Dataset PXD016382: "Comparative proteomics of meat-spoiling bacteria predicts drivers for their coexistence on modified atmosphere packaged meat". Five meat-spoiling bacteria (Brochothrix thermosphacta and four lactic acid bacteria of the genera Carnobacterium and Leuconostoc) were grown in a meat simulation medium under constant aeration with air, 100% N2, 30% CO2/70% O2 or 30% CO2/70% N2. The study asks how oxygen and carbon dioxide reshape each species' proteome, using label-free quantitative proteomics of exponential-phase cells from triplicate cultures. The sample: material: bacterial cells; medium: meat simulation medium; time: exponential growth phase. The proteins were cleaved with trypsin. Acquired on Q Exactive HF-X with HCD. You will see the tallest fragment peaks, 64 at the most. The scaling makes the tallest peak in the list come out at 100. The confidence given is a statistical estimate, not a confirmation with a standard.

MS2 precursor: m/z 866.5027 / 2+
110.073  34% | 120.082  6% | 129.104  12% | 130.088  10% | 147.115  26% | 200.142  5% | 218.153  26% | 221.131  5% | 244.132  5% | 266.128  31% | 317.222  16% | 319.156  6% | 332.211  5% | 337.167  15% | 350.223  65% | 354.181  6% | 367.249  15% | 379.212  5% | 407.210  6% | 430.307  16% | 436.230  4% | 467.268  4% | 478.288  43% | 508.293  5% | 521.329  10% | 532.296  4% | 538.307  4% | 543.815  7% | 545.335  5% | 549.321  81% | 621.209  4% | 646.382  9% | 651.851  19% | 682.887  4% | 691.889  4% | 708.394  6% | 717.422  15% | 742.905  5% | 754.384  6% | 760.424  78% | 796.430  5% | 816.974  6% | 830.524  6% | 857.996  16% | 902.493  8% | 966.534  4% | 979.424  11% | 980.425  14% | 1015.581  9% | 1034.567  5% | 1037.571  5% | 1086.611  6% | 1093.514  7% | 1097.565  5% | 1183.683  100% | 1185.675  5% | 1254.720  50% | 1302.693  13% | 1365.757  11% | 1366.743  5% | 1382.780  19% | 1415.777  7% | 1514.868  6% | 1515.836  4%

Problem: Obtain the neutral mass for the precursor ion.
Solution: 1730.991 Da; that is (m/z − 1.00728) times 2.

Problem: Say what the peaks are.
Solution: immonium H = 110.073, y1-H2O = 129.104, y1-NH3 = 130.088, y1 = 147.115, y2-H2O = 200.142, y2 = 218.153, internal HQ = 266.128, y3 = 317.222, b3-H2O = 332.211, internal HQA = 337.167, b3 = 350.223, internal PQQ = 354.181, internal LHQ = 379.212, y4 = 430.307, internal PQQI = 467.268, b9++ = 508.293, a5 = 521.329, b5-NH3 = 532.296, internal PQQIA = 538.307, b10++ = 543.815, y5 = 545.335, b5 = 549.321, y6 = 646.382, b12++ = 651.851, y13-H2O++ = 682.887, y13++ = 691.889, b13++ = 708.394, y7 = 717.422, y14++ = 760.424, y15++ = 816.974, precursor-NH3++ = 857.996, b8 = 902.493, b9 = 1015.581, b10 = 1086.611, y11 = 1183.683, y12 = 1254.720, b12 = 1302.693, y13-NH3 = 1365.757, y13 = 1382.780, b13 = 1415.777

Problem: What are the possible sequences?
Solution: {"VLHQAPQQIATDIVAK": "near certain, 99%"}

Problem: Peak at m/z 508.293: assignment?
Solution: m/z 508.293 represents b9++, namely the first 9 residues (VLHQAPQQI), charge 2+.